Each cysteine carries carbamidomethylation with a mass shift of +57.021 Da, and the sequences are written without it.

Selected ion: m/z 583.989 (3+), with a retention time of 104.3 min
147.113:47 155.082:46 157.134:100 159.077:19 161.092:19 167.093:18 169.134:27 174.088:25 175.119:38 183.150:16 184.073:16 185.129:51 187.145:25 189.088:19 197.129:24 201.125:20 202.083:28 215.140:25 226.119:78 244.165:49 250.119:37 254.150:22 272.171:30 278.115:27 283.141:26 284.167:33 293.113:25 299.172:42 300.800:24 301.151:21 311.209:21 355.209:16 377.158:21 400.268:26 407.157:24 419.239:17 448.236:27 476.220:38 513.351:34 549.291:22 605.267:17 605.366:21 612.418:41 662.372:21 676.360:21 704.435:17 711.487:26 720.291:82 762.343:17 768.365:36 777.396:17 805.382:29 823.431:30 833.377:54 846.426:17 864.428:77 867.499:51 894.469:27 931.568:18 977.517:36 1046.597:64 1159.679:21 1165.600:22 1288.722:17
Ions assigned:
175.119  y1 +R
272.171  y2 +P
400.268  y3 +K
513.351  y4 +I
612.418  y5 +V
711.487  y6 +V
931.568  y8 +GY
1046.597  y9 +N(+0.98)
1159.679  y10 +I
1288.722  y11 +E
185.129  b2 +AL
299.172  b3 +N
157.134  a2
407.157  internal-NYE
Plausible peptides: {"ALNYEIN(+0.98)GYVVIKPR": "secure"}
Modifications: deamidation on N7 | Formula: C81H128N20O23 | Protein's organism: Rattus norvegicus | Residues whose order the peaks leave open: A1-L2, G8-Y9

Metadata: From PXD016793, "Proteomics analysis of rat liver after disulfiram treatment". Taxon: Rattus norvegicus. Recorded for this sample: strain: Sprague-Dawley; material: liver; treatment: disulfiram; dose: 100 mg/kg body weight; medium: standard diet; time: 12 weeks. Digest: trypsin. Precursors were fragmented using HCD; instrument: Q Exactive.